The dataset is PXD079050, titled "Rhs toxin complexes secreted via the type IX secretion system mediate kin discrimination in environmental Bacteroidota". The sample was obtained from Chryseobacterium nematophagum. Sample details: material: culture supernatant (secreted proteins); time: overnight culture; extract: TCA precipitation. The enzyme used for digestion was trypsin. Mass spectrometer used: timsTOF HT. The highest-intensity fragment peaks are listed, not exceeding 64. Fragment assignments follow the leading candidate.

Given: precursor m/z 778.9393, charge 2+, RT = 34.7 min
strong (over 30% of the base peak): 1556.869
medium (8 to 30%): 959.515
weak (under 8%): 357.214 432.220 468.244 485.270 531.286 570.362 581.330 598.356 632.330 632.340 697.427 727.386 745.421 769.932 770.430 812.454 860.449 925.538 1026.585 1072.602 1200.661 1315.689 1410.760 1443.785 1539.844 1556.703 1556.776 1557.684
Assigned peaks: 432.220 = y4, 531.286 = y5 +V, 632.340 = y6 +T, 745.421 = y7 +L, 860.449 = y8 +D, 959.515 = y9 +V, 1072.602 = y10 +I, 1200.661 = y11 +Q, 1315.689 = y12 +D, 1443.785 = y13 +K, 357.214 = b3 +LKD, 485.270 = b4 +Q, 598.356 = b5 +I, 697.427 = b6 +V, 812.454 = b7 +D, 925.538 = b8 +L, 1026.585 = b9 +T, 1410.760 = b13, 468.244 = b4-NH3, 581.330 = b5-NH3, 570.362 = a5, 769.932 = precursor-H2O++, 770.430 = precursor-NH3++, 1556.869 = precursor
ID: LKDQIVDLTVGNNK
Chance of being right: 0.99
Not ruled out: n/a
PTMs: none | Calculated mass: 1555.8570 Da | Intensity explained: 91% | Bonds covered: 11 of 13 | Protein match: Keratin, type I cytoskeletal 9 (KRT9, P35527) | Order not shown by the fragments: G11-N13